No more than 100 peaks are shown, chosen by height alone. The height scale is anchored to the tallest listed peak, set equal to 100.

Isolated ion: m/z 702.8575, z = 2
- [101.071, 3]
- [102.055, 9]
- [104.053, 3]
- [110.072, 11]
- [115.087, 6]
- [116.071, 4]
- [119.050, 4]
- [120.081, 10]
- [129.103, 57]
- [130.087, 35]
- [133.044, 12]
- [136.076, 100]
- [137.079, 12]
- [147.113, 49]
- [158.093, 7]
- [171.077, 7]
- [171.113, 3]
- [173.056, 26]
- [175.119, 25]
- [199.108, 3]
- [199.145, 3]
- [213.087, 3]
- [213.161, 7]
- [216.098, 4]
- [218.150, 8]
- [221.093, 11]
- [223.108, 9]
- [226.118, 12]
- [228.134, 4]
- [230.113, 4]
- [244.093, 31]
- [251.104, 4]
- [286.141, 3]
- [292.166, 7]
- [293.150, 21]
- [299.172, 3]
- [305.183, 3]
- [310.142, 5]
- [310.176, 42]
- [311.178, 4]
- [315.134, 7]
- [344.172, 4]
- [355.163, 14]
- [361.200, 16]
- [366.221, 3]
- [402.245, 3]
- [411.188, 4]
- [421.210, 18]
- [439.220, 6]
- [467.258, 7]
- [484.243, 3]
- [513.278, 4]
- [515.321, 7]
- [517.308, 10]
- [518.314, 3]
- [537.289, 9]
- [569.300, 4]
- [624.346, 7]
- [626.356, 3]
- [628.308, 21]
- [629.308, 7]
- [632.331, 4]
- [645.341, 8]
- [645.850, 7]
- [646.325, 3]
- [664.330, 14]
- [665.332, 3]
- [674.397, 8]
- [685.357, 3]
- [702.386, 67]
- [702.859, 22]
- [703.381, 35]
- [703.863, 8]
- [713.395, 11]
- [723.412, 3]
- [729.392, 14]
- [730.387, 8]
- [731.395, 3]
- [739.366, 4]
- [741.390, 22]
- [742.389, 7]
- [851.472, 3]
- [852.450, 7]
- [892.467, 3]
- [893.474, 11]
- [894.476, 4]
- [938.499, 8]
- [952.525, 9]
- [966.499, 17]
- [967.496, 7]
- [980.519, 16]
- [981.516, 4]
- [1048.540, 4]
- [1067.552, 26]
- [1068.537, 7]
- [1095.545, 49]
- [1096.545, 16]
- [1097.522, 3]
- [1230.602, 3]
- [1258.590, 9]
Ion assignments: 136.076 Y immonium, 129.103 y1-H2O+, 147.113 y1+, 1095.545 b10+, 310.176 y2+, 130.087 y1-NH3+, 244.093 b3+, 173.056 b2+, 1067.552 a10+, 702.859 parent++, 741.390 b7+, 293.150 y2-NH3+, 628.308 b6+, 421.210 y3-H2O+, 966.499 b9+, 1096.545 b10+ isotope, 664.330 y5+, 355.163 int(PQE), 226.118 int(PQ), 137.079 Y immonium isotope, 713.395 a7+, 1258.590 b11+, 102.055 E immonium, 938.499 a9+, 645.341 y11++, 467.258 y7++, 629.308 b6+ isotope, 292.166 y2-H2O+, 742.389 b7+ isotope, 967.496 b9+ isotope, 439.220 y3+, 216.098 a3+, 311.178 y2+ isotope, 1048.540 y8+, 101.071 Q immonium, 646.325 y5-H2O+, 665.332 y5+ isotope
Top hit: DGALDRLPQEYK
Probability: 0.99
Not ruled out: none close
Chemical formula: C61H97N17O21
Theoretical neutral mass: 1403.7045 Da
Mass error: -2.9 ppm
Matched intensity: 60%
Bonds covered: 10 of 11
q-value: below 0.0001
Stretches of unproven order: P8-Q9

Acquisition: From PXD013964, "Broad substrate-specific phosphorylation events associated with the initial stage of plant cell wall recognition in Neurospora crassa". Source species: Neurospora crassa. Experimental condition: strain: FGSC 2489; genotype: wild type; medium: Vogel's salts, pre-grown on 2% sucrose; treatment: cellobiose; dose: 0.5%; time: 2 minute. enzyme=trypsin. Spectra were acquired on Q Exactive.